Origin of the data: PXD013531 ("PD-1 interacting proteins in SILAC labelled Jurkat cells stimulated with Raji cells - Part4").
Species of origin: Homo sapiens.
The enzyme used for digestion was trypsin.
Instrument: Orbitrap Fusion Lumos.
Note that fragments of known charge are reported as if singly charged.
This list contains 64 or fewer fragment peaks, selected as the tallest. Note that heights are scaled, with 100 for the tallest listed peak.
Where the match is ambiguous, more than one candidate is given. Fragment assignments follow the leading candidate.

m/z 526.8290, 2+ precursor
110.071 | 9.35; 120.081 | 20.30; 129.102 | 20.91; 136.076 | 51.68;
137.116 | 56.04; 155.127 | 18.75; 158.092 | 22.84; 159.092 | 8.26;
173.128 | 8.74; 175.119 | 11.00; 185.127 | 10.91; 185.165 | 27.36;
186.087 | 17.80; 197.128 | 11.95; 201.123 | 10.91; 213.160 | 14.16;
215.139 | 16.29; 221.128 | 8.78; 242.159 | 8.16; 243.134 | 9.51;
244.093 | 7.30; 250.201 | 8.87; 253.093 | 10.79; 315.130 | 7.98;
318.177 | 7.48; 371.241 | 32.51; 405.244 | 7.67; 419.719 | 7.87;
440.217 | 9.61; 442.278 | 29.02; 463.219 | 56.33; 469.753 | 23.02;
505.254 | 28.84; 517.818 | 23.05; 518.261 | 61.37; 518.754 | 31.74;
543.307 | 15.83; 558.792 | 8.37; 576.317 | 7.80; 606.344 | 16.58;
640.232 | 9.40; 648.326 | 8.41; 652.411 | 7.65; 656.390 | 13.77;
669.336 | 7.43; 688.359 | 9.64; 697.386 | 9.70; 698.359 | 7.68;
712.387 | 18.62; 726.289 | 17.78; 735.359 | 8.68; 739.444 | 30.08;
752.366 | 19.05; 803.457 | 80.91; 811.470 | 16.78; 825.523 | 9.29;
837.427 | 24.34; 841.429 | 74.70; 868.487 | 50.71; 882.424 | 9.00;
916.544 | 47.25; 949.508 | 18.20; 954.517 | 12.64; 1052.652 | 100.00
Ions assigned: 120.081: imm F; 137.116: y1-H2O; 155.127: y1; 242.159: y2; 250.201: b2; 543.307: y5; 656.390: y6; 803.457: y7; 916.544: y8; 1052.652: precursor
Plausible peptides:
* K[+8.0142]LFIGMISK[+8.0142] (confidence 99%)
Modified residues: a heavy SILAC label on K1 and a heavy SILAC label on K9
Elemental formula: C37[13C]12H85N7[15N]4O11S
Monoisotopic mass: 1051.6435 Da
Intensity explained: 27%
Bond coverage: 6 of 8
Source protein: CUGBP Elav-like family member 1 (CELF1, Q92879)
Residues: 109-117
Species: Homo sapiens
Precursor neutral mass: 1051.643 Da
Residues the ladder does not order: G5-I7